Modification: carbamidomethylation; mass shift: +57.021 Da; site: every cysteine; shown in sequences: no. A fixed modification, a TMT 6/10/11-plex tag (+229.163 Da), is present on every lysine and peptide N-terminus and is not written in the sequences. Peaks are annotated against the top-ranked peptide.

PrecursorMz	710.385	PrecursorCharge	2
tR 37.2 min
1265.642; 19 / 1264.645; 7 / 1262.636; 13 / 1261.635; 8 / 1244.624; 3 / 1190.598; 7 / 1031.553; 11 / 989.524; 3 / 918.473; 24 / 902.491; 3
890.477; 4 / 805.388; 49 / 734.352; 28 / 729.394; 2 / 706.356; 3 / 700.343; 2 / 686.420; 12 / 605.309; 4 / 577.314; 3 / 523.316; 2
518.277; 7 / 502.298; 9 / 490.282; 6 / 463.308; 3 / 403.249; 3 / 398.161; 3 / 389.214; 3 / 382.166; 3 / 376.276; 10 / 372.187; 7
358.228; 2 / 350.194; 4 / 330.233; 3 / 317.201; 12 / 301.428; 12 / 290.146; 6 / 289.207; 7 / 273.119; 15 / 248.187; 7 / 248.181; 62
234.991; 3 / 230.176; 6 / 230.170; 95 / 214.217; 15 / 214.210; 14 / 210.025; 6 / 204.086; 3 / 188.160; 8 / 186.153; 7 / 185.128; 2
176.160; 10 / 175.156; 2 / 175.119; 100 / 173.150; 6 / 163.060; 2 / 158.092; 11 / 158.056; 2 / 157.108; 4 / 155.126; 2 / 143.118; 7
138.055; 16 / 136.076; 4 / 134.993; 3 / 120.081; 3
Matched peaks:
- y1 +R, 175.119
- y2 +D, 290.146
- y3 +V, 389.214
- y4 +L, 502.298
- y6 +AL, 686.420
- y8 +SE, 902.491
- y9 +S, 989.524
- b1 +S, 317.201
- b3 +NS, 518.277
- b4 +S, 605.309
- b5 +E, 734.352
- b6 +A, 805.388
- b7 +L, 918.473
- b8 +L, 1031.553
- y1-H2O, 157.108
- y1-NH3, 158.092
- y2-NH3, 273.119
- y3-NH3, 372.187
- a1, 289.207
- a2, 403.249
- a3, 490.282
- a4, 577.314
- a5, 706.356
- a7, 890.477
- internal-AL, 185.128
- intact tag, 230.170
What it could be:
#1 SNSSEALLVDR | 99%
PTMs: only the fixed ones
Theoretical neutral mass: 1418.7568 Da
Backbone bonds with an ion: 10 of 10
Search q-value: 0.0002
Source protein: Coiled-coil domain-containing protein 120 (Ccdc120, A2AEV7)
Neutral mass: 1418.755 Da
Order not shown by the fragments: none

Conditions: Taxon: Mus musculus. Experimental condition: run type: fraction series; material: hippocampus; time: 12 months of age; extract: RIPA-insoluble fraction (8 M urea, 2% SDS); tmt mix: wild type and N40K transgenic; fraction: 25. The digesting enzyme was trypsin. Fragment spectra were generated by HCD and measured on Q Exactive HF.